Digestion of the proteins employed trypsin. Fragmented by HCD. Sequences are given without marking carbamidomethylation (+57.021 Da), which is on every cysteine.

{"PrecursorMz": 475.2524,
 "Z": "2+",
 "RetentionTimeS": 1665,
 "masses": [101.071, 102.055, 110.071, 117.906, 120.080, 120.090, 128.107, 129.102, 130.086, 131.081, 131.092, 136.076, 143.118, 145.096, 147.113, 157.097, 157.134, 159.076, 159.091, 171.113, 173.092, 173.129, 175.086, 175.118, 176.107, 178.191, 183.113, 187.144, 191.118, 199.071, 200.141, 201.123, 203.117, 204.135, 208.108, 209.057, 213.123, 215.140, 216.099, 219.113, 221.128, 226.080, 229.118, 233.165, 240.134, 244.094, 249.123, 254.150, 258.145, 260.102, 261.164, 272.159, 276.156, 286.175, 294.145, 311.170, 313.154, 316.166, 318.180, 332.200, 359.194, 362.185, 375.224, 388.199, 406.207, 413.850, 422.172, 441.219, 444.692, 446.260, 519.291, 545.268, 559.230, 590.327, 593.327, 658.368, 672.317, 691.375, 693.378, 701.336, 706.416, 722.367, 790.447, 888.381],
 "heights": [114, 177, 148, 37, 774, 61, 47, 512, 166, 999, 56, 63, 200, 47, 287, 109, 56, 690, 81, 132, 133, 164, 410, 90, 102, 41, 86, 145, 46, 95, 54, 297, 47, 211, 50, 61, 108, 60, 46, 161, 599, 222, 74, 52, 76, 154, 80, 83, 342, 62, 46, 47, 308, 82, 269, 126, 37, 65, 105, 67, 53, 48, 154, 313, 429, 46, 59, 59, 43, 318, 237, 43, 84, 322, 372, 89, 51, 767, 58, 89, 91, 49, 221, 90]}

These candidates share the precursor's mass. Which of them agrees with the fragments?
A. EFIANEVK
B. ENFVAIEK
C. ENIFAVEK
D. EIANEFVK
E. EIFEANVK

The peptide is ENIFAVEK (C). b and y ions matched to peaks: 2 for A, 4 for B, 7 for C, 1 for D and 1 for E.

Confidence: near certain, 99%
Annotation: {"147.11": "y1", "276.16": "y2", "375.22": "y3", "446.26": "y4", "593.33": "y5", "706.42": "y6", "244.09": "b2", "129.10": "y1-H2O", "130.09": "y1-NH3", "258.15": "y2-H2O", "226.08": "b2-H2O", "102.06": "a1", "216.10": "a2", "318.18": "internal-FAV", "332.20": "internal-IFA", "120.08": "Imm-F"}